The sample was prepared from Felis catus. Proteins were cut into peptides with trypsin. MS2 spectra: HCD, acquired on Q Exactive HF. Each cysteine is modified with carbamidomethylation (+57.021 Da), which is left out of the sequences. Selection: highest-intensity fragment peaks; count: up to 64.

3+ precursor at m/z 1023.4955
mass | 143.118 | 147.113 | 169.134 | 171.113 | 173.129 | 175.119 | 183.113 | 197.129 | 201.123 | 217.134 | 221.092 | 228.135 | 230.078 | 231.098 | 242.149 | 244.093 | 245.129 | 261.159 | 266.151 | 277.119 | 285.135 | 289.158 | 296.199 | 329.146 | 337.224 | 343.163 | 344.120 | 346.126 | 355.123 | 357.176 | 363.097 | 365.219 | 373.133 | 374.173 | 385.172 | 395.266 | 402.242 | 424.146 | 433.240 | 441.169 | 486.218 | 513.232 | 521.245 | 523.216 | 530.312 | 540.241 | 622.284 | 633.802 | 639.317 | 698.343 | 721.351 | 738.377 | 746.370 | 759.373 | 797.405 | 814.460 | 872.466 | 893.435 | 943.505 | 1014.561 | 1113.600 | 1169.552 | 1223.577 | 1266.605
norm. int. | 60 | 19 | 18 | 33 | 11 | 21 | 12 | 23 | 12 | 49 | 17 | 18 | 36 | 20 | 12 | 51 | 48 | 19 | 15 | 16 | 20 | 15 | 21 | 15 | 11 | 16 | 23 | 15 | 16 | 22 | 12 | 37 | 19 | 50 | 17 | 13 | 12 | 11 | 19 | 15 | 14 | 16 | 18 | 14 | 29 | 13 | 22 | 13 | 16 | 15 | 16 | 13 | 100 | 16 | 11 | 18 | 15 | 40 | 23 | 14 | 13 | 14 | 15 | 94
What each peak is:
147.113: y1
230.078: b2
296.199: int(PVV)
329.146: int(EAQ)
344.120: b3
355.123: int(ENE-H2O)
357.176: int(LEN)
373.133: int(ENE)
374.173: int(PFE)
385.172: int(PSEA)
395.266: int(PVVV)
424.146: b4-NH3
433.240: y4
441.169: b4
486.218: int(LENE)
513.232: int(PSEAQ)
523.216: b5-NH3
540.241: b5
622.284: b6-NH3
633.802: y11(2+)
639.317: b6
721.351: b7-NH3
738.377: b7
746.370: y7
893.435: y8
1169.552: y10
1223.577: b11
1266.605: y11
Potential peptides: {"DNNPVVVLENELM[+15.9949]YGVPFEFPSEAQSK": "99%"}
Modifications: oxidation on M13 | Monoisotopic mass: 3067.4485 Da | Error: +5.3 ppm | Cleavages seen: 13 of 26 | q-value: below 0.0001 | Protein match: Pyruvate dehydrogenase E1 component subunit beta (PDHB, A0ABI7YSZ8) | Protein positions: 193-219 | Observed mass: 3067.465 Da